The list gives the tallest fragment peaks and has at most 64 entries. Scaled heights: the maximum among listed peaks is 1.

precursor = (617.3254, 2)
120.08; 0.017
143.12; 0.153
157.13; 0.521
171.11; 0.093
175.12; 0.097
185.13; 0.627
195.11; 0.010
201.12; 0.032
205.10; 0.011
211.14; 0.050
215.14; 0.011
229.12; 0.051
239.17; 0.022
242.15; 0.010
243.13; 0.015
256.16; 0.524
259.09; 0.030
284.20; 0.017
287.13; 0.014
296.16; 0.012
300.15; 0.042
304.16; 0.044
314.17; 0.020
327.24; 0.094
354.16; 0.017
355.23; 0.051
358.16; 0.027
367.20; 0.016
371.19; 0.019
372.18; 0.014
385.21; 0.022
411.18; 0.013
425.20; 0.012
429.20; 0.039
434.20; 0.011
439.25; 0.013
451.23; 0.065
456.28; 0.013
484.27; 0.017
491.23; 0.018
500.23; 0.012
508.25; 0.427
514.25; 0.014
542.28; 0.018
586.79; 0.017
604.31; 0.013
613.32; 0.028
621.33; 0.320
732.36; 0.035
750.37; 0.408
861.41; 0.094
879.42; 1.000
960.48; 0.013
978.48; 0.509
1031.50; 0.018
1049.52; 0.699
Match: ALAVEELGFER
Estimated probability: 99%
Mods: none | Precursor mass error: -3.1 ppm | Explained intensity: 96% | From protein: Ubiquitin carboxyl-terminal hydrolase MINDY-3 (MINDY3, Q9H8M7) | Neutral mass: 1232.636 Da | Residues whose order the peaks leave open: A1-L2
Fragment ions: y7 at 879.42; y9 at 1049.52; b2 at 185.13; b3 at 256.16; a2 at 157.13; y8 at 978.48; y4 at 508.25; y6 at 750.37; y5 at 621.33; internal-AV-CO at 143.12; y1 at 175.12; y7-H2O at 861.41; a4 at 327.24; internal-AV at 171.11; y3 at 451.23; internal-VE at 229.12; b4 at 355.23; y2 at 304.16; internal-AVE at 300.15; internal-AVEE at 429.20; y6-H2O at 732.36; internal-VE-CO at 201.12; internal-EE at 259.09; b6 at 613.32; internal-VEE at 358.16; y4-NH3 at 491.23; y9-H2O at 1031.50; imm(F) at 120.08; internal-EEL-H2O at 354.16; b5 at 484.27; internal-LAV at 284.20; internal-EL at 243.13; internal-EEL at 372.18; y2-NH3 at 287.13; a5 at 456.28; y5-NH3 at 604.31; y8-H2O at 960.48; internal-GF at 205.10; internal-EL-CO at 215.14; y3-NH3 at 434.20

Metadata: Sample species: Homo sapiens. Fragmentation type: HCD.